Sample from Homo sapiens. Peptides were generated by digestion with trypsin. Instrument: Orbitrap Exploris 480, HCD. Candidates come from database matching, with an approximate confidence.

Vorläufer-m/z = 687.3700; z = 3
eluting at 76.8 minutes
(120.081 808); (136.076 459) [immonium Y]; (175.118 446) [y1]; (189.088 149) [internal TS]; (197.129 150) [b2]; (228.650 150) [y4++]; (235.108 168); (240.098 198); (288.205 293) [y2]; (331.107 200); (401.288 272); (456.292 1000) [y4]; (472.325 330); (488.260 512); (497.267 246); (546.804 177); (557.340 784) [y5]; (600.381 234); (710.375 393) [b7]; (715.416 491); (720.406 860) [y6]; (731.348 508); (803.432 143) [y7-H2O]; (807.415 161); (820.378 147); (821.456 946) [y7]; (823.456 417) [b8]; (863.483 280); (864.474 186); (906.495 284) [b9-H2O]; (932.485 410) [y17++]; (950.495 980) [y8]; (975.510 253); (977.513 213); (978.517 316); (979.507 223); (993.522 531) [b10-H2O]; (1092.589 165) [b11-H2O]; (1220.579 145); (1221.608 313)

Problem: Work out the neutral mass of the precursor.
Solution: The value is 2059.088 Da, the product of (m/z − 1.00728) and 3.

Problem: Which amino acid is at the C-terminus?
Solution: Residue: arginine (R).

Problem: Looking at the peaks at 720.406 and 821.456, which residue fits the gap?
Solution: Gap of 101.050 observed, consistent with residue mass 101.048 for threonine (T).

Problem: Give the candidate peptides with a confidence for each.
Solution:
1. VPVLDEGLTSVETYTPAIR	almost certain

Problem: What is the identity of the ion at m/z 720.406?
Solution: m/z 720.406 = y6; the last 6 residues (YTPAIR), charge 1+.

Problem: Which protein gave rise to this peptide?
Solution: Protein ELYS (AHCTF1, Q8WYP5), residues 1428 to 1446.

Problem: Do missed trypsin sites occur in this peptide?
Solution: Count: 0.